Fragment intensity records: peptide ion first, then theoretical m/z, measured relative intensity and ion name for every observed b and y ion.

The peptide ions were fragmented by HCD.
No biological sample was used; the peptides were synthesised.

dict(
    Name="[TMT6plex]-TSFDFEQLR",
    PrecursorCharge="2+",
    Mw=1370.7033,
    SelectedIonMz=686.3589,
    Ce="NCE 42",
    masses=[175.119, 288.203, 331.218, 416.262, 418.250, 545.304, 565.318, 680.345, 692.373, 807.400, 827.414, 954.468, 956.456, 1041.500, 1084.515],
    heights=[869, 130, 240, 340, 210, 60, 120, 999, 639, 50, 220, 40, 180, 80, 60],
    label=["y_1", "y_2", "b_1", "y_3", "b_2", "y_4", "b_3", "b_4", "y_5", "y_6", "b_5", "y_7", "b_6", "y_8", "b_7"]
)

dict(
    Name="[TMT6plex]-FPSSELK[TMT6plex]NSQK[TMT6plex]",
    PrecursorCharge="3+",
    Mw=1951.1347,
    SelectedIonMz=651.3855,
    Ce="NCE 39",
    masses=[376.276, 377.239, 474.291, 504.334, 531.837, 561.323, 588.379, 591.366, 624.374, 648.355, 652.901, 681.395, 696.417, 705.409, 724.911, 739.933, 777.398, 788.459, 890.482, 1062.667],
    heights=[220, 719, 20, 80, 80, 30, 170, 140, 40, 40, 40, 50, 90, 220, 20, 70, 120, 999, 90, 30],
    label=["y_1", "b_1", "b_2", "y_2", "y_5^2+", "b_3", "y_6^2+", "y_3", "b_7^2+", "b_4", "y_7^2+", "b_8^2+", "y_8^2+", "y_4", "b_9^2+", "y_9^2+", "b_5", "y_10^2+", "b_6", "y_5"]
)

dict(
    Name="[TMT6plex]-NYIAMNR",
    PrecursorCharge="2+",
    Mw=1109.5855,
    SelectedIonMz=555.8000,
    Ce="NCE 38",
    masses=[175.119, 289.162, 344.213, 420.202, 491.239, 507.276, 604.324, 620.361, 691.398, 767.387, 822.438],
    heights=[869, 70, 270, 70, 290, 729, 190, 619, 999, 240, 310],
    label=["y_1", "y_2", "b_1", "y_3", "y_4", "b_2", "y_5", "b_3", "b_4", "y_6", "b_5"]
)

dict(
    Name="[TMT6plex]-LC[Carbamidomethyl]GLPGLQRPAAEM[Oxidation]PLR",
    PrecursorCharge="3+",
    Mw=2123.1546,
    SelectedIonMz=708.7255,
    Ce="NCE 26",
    masses=[175.119, 343.254, 385.256, 503.285, 532.291, 560.306, 612.858, 673.390, 732.421, 782.935, 796.943, 827.465, 870.460, 891.461, 900.461, 940.549, 975.529, 1068.607],
    heights=[856, 357, 143, 143, 143, 428, 500, 999, 71, 500, 785, 285, 143, 143, 214, 214, 214, 143],
    label=["y_1", "b_1", "y_3", "b_2", "y_4", "b_3", "b_9^2+", "b_4", "b_12^2+", "y_14^2+", "b_13^2+", "b_6", "b_14^2+", "y_16^2+", "y_8", "b_7", "b_16^2+", "b_8"]
)

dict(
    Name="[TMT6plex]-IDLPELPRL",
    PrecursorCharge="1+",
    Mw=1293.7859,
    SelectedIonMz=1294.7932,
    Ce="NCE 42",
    masses=[288.203, 343.254, 385.256, 458.281, 498.340, 571.365, 668.418, 724.435, 797.461, 837.519, 910.545],
    heights=[10, 110, 200, 999, 110, 210, 70, 250, 190, 160, 30],
    label=["y_2", "b_1", "y_3", "b_2", "y_4", "b_3", "b_4", "y_6", "b_5", "y_7", "b_6"]
)

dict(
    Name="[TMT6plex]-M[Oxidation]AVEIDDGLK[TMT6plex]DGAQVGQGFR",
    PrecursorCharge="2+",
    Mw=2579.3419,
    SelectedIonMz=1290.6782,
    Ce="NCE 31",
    masses=[175.119, 377.206, 379.209, 448.243, 507.267, 547.311, 564.289, 663.357, 676.354, 781.436, 789.438, 791.416, 838.950, 862.453, 896.463, 904.465, 919.474, 953.005, 1017.526, 1019.492, 1034.501, 1067.061, 1101.578, 1102.579, 1189.597, 1391.759, 1561.865, 1661.882, 1676.892, 1905.003],
    heights=[70, 70, 50, 50, 30, 80, 100, 60, 90, 539, 50, 50, 340, 30, 40, 180, 999, 80, 30, 450, 110, 30, 30, 100, 30, 50, 460, 150, 150, 20],
    label=["y_1", "b_1", "y_3", "b_2", "y_4", "b_3", "y_5", "y_6", "b_4", "y_13^2+", "b_5", "y_7", "y_14^2+", "y_8", "y_15^2+", "b_6", "y_9", "y_16^2+", "y_17^2+", "b_7", "y_10", "y_18^2+", "b_17^2+", "y_19^2+", "b_9", "y_11", "y_13", "b_11", "y_14", "y_16"]
)

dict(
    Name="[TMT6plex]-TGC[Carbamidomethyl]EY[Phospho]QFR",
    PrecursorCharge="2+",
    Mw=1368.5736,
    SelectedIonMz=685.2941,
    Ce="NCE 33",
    masses=[175.119, 322.187, 331.218, 388.239, 450.246, 548.270, 677.313, 693.276, 822.318, 920.342, 982.349, 1039.370, 1048.401, 1195.469],
    heights=[979, 210, 500, 180, 90, 220, 999, 420, 60, 280, 90, 420, 440, 340],
    label=["y_1", "y_2", "b_1", "b_2", "y_3", "b_3", "b_4", "y_4", "y_5", "b_5", "y_6", "y_7", "b_6", "b_7"]
)